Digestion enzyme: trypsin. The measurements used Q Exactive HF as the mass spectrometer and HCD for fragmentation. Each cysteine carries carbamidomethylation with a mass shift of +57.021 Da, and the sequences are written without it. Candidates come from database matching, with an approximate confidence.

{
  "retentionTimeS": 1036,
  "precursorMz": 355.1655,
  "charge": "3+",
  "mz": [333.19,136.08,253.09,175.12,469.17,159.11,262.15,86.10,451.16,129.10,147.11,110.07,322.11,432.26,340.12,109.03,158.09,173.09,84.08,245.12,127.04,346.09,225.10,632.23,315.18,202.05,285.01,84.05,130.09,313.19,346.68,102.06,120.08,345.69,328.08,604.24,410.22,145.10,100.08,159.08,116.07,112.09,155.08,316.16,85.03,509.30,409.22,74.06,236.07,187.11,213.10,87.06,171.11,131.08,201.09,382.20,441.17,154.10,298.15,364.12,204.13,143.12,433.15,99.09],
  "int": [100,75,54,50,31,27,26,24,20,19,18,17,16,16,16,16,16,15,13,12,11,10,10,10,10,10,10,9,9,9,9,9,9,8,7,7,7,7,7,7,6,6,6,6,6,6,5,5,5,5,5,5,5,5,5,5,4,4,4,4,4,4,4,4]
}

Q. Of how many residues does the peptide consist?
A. The peptide has 9 residues.

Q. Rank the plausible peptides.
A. DHSEYVASR
Estimated confidence: secure, 99%
Other candidates: nothing close

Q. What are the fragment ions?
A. 175.12 y1; 262.15 y2; 333.19 y3; 432.26 y4; 253.09 b2; 340.12 b3; 469.17 b4; 632.23 b5; 158.09 y1-NH3; 245.12 y2-NH3; 315.18 y3-H2O; 316.16 y3-NH3; 322.11 b3-H2O; 451.16 b4-H2O; 225.10 a2; 441.17 a4; 604.24 a5; 131.08 int AS-CO; 143.12 int VA-CO; 159.08 int AS; 171.11 int VA; 84.05 imm(E-H2O); 102.06 imm(E); 110.07 imm(H); 112.09 imm(R-NH3); 136.08 imm(Y)

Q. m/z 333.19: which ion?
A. mz=333.19; ion=y3; description=the last 3 residues (ASR), charge 1+